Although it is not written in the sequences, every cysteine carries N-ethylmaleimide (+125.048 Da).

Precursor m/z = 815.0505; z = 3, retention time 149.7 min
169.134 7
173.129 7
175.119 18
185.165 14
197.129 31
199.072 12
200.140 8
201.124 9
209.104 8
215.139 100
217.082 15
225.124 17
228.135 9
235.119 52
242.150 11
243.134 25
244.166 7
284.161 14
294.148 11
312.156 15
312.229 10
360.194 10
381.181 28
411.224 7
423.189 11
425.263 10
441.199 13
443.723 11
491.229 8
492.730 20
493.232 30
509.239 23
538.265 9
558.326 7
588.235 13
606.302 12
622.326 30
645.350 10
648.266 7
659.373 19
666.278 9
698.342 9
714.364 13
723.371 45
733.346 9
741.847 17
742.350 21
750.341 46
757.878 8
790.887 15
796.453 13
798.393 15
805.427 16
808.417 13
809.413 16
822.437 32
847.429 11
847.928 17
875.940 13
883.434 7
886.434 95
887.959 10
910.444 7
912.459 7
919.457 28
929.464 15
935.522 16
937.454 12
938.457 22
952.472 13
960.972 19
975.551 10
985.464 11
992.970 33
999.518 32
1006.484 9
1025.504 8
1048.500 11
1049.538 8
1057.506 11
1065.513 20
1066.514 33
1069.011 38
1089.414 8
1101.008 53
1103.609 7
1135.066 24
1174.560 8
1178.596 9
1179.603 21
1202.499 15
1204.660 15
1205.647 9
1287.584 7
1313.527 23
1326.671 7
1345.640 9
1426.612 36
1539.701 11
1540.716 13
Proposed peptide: ELSEM[Oxidation]SGITHDDIIYTLQSM[Oxidation]K - 0.99
Formula: C103H167N25O39S2
Calculated mass: 2442.1294 Da
Precursor error: +0.1 ppm
Bond coverage: 14 of 20
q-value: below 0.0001
Protein match: Histone acetyltransferase MOF (mof, O02193)
Location: 750-770
Species: Drosophila melanogaster
Observed mass: 2442.130 Da
Residues the ladder does not order: E1-L2, S3-E4, T9-D12, M20-K21
Peak labels:
int SE-H2O	199.072
a2	215.139
int SE	217.082
b2-H2O	225.124
int LQ	242.150
b2	243.134
y2	294.148
b3-H2O	312.156
y3	381.181
b4-H2O	441.199
y7 2+	443.723
y4-H2O	491.229
y4	509.239
y5-CH4SO	558.326
b5-H2O	588.235
y5	622.326
y6-CH4SO	659.373
b12 2+	666.278
y6	723.371
y13 2+	790.887
y7-CH4SO	822.437
y14 2+	847.429
y14 2+ isotope	847.928
y15 2+	875.940
y7	886.434
y16-H2O 2+	910.444
y16 2+	919.457
y8-CH4SO	935.522
y17-CH4SO 2+	960.972
y17 2+	992.970
y8	999.518
y18-H2O 2+	1048.500
y19-CH4SO 2+	1069.011
y19 2+	1101.008
b12-H2O	1313.527
b13-H2O	1426.612
b14-H2O	1539.701
b14-H2O isotope	1540.716
Another precursor seems to contribute: ISTFLQEYGYHLR, charge 2, m/z 813.92; its peaks: y1 175.119, b2 201.124, y3 425.263, y5 645.350, y7 937.454, y8 1065.513, y9 1178.596

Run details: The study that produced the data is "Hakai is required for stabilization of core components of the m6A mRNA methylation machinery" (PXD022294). Organism: Drosophila melanogaster. The digesting enzyme was trypsin. Recorded with HCD fragmentation (instrument: Q Exactive Plus).